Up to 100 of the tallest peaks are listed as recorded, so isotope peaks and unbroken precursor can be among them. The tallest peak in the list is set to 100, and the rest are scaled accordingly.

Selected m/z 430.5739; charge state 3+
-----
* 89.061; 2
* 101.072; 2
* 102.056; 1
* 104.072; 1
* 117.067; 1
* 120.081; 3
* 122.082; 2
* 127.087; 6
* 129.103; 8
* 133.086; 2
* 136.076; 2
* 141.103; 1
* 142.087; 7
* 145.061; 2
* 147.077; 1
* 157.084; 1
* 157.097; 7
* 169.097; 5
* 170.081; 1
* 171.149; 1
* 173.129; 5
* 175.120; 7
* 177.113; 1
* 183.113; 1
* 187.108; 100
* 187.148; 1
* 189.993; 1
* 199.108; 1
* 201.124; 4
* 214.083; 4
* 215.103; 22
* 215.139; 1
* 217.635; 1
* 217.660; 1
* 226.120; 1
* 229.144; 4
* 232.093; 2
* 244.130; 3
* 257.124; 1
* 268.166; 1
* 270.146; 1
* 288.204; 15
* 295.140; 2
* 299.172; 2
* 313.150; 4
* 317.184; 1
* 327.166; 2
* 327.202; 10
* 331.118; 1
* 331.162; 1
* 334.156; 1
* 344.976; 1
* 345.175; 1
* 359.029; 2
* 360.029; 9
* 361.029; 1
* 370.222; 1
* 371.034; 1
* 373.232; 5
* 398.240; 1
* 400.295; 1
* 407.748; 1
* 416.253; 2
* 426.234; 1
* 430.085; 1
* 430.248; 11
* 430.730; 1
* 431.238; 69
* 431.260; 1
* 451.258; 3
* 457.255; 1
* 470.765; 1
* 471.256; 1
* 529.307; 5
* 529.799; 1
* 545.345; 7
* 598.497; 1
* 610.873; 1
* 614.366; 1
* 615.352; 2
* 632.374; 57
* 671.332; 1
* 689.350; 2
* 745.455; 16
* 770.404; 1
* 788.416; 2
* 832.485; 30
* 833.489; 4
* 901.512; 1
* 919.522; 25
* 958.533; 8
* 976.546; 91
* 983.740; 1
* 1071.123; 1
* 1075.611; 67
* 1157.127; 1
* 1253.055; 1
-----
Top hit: DVVGSSISKELR
How sure: almost certain
Mods: none | Chemical formula: C54H96N16O20 | Precursor mass error: +0.9 ppm | Backbone bonds with an ion: 9 of 11 | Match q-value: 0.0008 | From protein: Nesprin-2 (SYNE2, Q8WXH0) | Residues: 641-652 | Neutral mass: 1288.700 Da
Peak assignments: y1 175.120, y2 288.204, y4 545.345, y5 632.374, y6 745.455, y6 2+ 373.232, y7 832.485, y8 919.522, y9 976.546, y10 1075.611, b2 215.103, y5-H2O 614.366, y5-NH3 615.352, y7-H2O 2+ 407.748, y8-H2O 901.512, y8-H2O 2+ 451.258, y9-H2O 958.533, y10-H2O 2+ 529.307, y10-NH3 2+ 529.799, a2 187.108, internal-GS-CO 117.067, internal-VG-CO 129.103, internal-GS 145.061, internal-VG 157.097, internal-SI-CO 173.129, internal-SI-H2O 183.113, internal-SI 201.124, internal-GSS-H2O 214.083, internal-VGS-H2O 226.120, internal-GSS 232.093, internal-VGS 244.130, internal-SKE-H2O 327.166, internal-VGSS 331.162, internal-SKE 345.175, internal-SISK 416.253, Imm-E 102.056, y7 isotope 833.489

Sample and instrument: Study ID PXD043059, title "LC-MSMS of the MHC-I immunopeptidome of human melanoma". Organism(s): Homo sapiens. Recorded for this sample: extract: MHC class I immunoprecipitated peptides. Sample preparation did not include digestion with a protease. The data come from orbitrap.